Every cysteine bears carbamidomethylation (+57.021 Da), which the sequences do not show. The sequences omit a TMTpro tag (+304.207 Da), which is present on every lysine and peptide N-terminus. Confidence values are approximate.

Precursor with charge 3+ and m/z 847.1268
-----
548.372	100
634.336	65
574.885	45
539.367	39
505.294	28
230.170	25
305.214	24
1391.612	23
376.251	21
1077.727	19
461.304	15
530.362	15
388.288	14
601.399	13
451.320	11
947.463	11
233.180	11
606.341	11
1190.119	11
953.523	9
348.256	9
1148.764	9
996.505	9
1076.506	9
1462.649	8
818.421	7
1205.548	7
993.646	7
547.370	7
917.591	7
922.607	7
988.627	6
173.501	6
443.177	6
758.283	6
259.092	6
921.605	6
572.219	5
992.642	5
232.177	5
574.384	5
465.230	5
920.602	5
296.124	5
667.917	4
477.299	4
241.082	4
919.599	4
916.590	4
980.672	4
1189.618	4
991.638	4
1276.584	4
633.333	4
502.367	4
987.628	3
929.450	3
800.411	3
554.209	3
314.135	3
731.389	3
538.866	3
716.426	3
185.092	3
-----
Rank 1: AEEPSEEEADAPKPK, very high, 99%
PTMs: only the fixed ones; Elemental formula: C92[13C]21H182N20[15N]6O38; Calculated mass: 2538.3635 Da; Precursor error: -1.9 ppm; Explained intensity: 75%; Cleavages seen: 14 of 14; Observed mass: 2538.359 Da; Order not fixed by the main ion series: none
Assigned peaks: 185.092: internal PS | 241.082: internal EE-H2O | 259.092: internal EE | 296.124: internal EPS-H2O | 305.214: whole tag | 314.135: internal EPS | 348.256: a(1) | 376.251: b(1) | 443.177: internal EEPS | 451.320: y(1) | 477.299: a(2) | 505.294: b(2) | 530.362: y(2)-H2O | 539.367: y(4)²⁺ | 548.372: y(2) | 572.219: internal PSEEE | 574.885: y(5)²⁺ | 601.399: internal APK | 606.341: a(3) | 634.336: b(3) | 667.917: y(7)²⁺ | 716.426: internal DAPK | 731.389: b(4) | 800.411: b(5)-H2O | 818.421: b(5) | 929.450: b(6)-H2O | 947.463: b(6) | 953.523: y(12)²⁺ | 980.672: y(3) | 996.505: b(13)²⁺ | 1076.506: b(7) | 1077.727: y(4) | 1148.764: y(5) | 1205.548: b(8) | 1276.584: b(9) | 1391.612: b(10) | 1462.649: b(11)

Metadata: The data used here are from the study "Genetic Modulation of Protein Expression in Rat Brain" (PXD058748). The sample originates from Rattus norvegicus. Experimental condition: material: whole brain. Protein cleavage by trypsin. Run on Orbitrap Fusion, fragmented with HCD.